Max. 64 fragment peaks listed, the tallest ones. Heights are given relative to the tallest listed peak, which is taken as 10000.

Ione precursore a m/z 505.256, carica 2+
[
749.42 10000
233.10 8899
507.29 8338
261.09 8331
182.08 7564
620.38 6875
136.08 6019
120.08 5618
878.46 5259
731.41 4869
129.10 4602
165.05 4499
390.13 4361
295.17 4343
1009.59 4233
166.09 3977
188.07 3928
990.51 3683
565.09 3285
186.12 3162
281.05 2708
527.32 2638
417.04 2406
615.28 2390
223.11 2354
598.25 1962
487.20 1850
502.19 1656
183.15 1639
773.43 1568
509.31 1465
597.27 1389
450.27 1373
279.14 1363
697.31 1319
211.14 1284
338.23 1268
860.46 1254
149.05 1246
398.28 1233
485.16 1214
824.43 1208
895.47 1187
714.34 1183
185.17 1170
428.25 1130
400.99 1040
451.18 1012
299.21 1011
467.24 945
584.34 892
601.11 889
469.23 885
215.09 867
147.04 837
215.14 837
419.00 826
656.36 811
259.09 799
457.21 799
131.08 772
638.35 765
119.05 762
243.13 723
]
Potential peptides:
1. MEELGKVGF	99%
Molecular formula: C45H72N10O14S
Calculated mass: 1008.4950 Da
Explained intensity: 48%
Backbone bonds with an ion: 7 of 8
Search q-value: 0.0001
Protein match: NADPH oxidase 1 (NOX1, Q9Y5S8)
Fragment ions: [(166.09, "y1"), (223.11, "y2"), (450.27, "y4"), (507.29, "y5"), (620.38, "y6"), (749.42, "y7"), (878.46, "y8"), (261.09, "b2"), (390.13, "b3"), (731.41, "y7-H2O"), (860.46, "y8-H2O"), (233.10, "a2"), (186.12, "internal GK"), (215.14, "internal EL-CO"), (243.13, "internal EL"), (259.09, "internal EE"), (299.21, "internal LGK"), (398.28, "internal LGKV"), (428.25, "internal ELGK"), (120.08, "F immonium")]

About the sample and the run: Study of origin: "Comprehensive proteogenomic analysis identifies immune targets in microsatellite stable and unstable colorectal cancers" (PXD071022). The sample was sourced from Homo sapiens. Sample details: material: primary tumor tissue (sigmoid colon); clinical group: colon adenocarcinoma; extract: HLA class I peptides (W6/32 immunoprecipitation). No enzymatic digestion preceded the measurement of these peptides. Instrument of acquisition: Orbitrap Ascend.